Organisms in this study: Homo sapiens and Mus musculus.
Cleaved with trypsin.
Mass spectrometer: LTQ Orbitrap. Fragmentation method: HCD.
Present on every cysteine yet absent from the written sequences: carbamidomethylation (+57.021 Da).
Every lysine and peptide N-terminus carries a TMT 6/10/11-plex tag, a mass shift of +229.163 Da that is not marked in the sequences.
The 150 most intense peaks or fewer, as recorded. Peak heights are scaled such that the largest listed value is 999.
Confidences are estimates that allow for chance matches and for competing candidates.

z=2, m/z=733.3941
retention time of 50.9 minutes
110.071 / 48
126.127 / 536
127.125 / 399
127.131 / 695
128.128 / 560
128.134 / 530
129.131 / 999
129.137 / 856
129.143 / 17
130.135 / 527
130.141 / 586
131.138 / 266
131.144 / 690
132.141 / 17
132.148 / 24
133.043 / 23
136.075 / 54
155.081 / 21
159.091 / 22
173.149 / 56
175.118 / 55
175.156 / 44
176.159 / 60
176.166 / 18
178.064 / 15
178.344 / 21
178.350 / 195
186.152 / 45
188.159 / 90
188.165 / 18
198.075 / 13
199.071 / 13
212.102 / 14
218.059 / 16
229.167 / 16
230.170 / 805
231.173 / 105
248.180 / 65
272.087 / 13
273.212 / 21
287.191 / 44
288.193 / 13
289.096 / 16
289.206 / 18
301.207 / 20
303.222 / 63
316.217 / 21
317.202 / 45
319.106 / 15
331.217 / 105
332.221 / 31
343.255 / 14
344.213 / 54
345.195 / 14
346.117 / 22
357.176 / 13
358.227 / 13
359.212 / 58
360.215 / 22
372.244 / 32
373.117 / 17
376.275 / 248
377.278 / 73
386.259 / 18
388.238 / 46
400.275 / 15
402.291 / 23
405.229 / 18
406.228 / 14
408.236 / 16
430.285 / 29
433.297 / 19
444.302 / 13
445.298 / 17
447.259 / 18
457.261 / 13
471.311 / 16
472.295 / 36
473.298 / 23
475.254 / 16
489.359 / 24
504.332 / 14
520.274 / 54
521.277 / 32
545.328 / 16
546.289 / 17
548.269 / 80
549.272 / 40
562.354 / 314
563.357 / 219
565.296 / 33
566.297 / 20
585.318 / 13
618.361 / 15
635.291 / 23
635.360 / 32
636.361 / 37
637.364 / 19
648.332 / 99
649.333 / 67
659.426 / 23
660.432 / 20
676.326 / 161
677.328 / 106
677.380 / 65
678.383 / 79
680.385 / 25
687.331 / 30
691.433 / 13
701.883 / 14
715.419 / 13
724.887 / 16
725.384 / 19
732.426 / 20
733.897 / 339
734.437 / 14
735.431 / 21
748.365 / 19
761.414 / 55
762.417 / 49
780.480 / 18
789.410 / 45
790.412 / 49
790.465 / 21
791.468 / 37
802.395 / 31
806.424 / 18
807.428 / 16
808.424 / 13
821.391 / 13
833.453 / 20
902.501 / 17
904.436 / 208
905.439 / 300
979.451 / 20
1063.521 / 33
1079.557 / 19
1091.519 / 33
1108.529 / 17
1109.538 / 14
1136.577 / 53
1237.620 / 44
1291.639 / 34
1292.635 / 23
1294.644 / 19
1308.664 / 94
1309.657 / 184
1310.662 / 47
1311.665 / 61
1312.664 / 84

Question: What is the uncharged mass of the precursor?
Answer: Taking the proton mass 1.00728 off the m/z and then multiplying by 2 gives 1464.774 Da.

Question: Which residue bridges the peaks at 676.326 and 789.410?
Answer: Observed difference: 113.084. Matching residue: leucine or isoleucine (L/I). Residue mass: 113.084.

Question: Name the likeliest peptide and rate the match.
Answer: TGCQIDWK
Assignment confidence: very high
Could also be: none found

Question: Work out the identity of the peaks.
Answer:
376.275  y1
562.354  y2
677.380  y3
790.465  y4
331.217  b1
388.238  b2
548.269  b3
676.326  b4
789.410  b5
904.436  b6
545.328  y2-NH3
303.222  a1
520.274  a3
648.332  a4
761.414  a5
724.887  precursor-NH3²⁺
346.117  int. GCQ
357.176  int. QID
133.043  imm(C(cam))
159.091  imm(W)
230.170  whole tag
126.127  reporter ion
127.125  reporter ion
127.131  reporter ion
128.128  reporter ion
128.134  reporter ion
129.131  reporter ion
129.137  reporter ion
129.143  reporter ion
130.135  reporter ion
130.141  reporter ion
131.138  reporter ion
131.144  reporter ion
132.141  reporter ion iso1
132.148  reporter ion iso1
231.173  whole tag iso1
332.221  b1 iso1
377.278  y1 iso1
521.277  a3 iso1
549.272  b3 iso1
563.357  y2 iso1
649.333  a4 iso1
677.328  b4 iso1
725.384  precursor-NH3²⁺ iso1
762.417  a5 iso1

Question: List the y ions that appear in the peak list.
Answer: y1, y2, y3 and y4.

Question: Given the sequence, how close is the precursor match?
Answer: That is an error of -4.4 ppm, since the calculated m/z is 733.3973.

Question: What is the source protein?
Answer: Nucleosome assembly protein 1-like 1 (NAP1L1, P55209, Homo sapiens), residues 256 to 263 (other genes whose proteins hold it: 1).

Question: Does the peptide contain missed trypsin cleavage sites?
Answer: None.